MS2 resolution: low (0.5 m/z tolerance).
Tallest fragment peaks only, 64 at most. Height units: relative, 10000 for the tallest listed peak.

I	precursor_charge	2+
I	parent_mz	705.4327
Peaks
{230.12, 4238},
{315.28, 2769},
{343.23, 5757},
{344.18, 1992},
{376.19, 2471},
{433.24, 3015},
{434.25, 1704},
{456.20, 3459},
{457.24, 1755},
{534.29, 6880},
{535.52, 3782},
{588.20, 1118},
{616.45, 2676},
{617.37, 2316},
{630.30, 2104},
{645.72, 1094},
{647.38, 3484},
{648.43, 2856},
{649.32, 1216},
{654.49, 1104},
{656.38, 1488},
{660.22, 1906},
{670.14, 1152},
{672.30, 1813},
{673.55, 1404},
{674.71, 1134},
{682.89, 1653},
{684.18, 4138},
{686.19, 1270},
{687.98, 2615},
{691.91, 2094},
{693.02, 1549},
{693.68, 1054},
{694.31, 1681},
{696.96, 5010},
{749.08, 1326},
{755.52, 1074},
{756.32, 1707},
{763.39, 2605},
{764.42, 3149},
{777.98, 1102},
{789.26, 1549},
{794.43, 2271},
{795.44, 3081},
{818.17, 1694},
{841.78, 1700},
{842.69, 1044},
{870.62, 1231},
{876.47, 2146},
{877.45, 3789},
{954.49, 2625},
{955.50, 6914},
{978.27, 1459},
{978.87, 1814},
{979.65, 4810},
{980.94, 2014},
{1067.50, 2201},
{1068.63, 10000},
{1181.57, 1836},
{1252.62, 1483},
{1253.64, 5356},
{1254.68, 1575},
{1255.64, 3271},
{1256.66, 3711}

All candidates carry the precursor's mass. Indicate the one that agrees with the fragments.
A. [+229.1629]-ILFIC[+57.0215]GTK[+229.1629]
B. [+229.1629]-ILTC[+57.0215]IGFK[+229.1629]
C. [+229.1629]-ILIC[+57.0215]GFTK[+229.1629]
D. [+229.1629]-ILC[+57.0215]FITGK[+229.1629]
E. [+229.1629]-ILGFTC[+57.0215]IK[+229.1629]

D ([+229.1629]-ILC[+57.0215]FITGK[+229.1629]). How many b and y ions match? 8 for A, 7 for B, 7 for C, 12 for D and 8 for E.

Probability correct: 0.99
Fragment assignments: 315.28 = a1 or y4-H2O++, 343.23 = b1, 376.19 = y1, 433.24 = y2, 456.20 = b2, 534.29 = y3, 616.45 = b3, 647.38 = y4, 763.39 = b4, 794.43 = y5, 876.47 = b5, 954.49 = y6, 1067.50 = y7